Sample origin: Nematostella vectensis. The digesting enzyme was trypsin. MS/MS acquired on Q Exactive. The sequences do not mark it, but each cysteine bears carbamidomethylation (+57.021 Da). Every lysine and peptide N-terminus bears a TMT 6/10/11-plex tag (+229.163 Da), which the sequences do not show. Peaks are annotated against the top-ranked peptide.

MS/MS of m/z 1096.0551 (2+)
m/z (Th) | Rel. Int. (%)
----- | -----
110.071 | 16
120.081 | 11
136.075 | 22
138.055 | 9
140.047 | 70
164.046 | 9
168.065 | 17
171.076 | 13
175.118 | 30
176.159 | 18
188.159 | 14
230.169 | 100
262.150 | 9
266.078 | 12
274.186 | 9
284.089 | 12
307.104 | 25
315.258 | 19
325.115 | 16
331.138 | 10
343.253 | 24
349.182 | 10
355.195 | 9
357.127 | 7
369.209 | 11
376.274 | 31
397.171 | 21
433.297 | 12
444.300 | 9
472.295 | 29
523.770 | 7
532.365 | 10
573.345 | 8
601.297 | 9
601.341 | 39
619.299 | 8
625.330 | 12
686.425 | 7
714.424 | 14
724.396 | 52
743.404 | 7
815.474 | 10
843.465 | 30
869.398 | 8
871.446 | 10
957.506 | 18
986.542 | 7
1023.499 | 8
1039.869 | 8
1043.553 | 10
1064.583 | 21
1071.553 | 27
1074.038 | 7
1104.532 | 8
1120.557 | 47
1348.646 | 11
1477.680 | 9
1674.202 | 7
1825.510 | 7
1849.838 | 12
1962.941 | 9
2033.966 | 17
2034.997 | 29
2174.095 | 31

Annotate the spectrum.
* 136.08 = immonium Y
* 175.12 = y1
* 230.17 = intact tag
* 262.15 = y2
* 315.26 = a1
* 343.25 = b1
* 349.18 = y3
* 397.17 = internal PPSD
* 444.30 = a2
* 472.30 = b2
* 573.35 = a3
* 601.34 = b3
* 625.33 = y5
* 686.43 = a4
* 714.42 = b4
* 724.40 = y6
* 815.47 = a5
* 843.47 = b5
* 957.51 = b6
* 1023.50 = y9
* 1043.55 = a7
* 1071.55 = b7
* 1120.56 = y10
* 1348.65 = y12
* 1477.68 = y13

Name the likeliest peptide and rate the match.
LEELENNPPSDVYLSSR, probability 0.99

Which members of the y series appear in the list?
y1, y2, y3, y5, y6, y9, y10, y12 and y13.

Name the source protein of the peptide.
SWIRM domain-containing protein (NEMVEDRAFT_v1g105193, A7S5A0), residues 392 to 408.